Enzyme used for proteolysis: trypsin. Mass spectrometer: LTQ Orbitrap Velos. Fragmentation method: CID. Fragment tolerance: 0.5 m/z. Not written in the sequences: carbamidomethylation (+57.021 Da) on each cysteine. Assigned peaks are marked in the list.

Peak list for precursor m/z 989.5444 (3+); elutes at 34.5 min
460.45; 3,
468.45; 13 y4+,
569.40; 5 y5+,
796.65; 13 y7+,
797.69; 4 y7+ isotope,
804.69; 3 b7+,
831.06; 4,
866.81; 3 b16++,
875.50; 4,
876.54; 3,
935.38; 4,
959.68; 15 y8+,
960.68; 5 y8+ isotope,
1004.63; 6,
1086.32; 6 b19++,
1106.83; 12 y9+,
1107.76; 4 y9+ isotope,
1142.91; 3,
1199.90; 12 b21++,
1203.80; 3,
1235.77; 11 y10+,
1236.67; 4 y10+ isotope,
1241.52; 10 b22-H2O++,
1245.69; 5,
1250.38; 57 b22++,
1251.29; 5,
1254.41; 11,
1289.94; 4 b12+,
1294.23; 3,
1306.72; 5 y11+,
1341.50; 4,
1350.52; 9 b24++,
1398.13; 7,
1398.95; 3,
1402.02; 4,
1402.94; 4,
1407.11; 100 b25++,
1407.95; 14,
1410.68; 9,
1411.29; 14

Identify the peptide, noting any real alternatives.
LVINK(+8)DLAEEGVLEEAEFYNITSLIK(+8) (confidence 0.99)

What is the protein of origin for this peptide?
BTB/POZ domain-containing protein KCTD5 (Kctd5, Q8VC57), residues 111 to 136.

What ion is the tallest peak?
At m/z 1407.11: b25++, corresponding to the first 25 residues (LVINKDLAEEGVLEEAEFYNITSLI), charge 2+.

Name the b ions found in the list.
b7, b12, b16, b19, b21, b22, b24 and b25.

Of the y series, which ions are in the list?
y4, y5, y7, y8, y9, y10 and y11.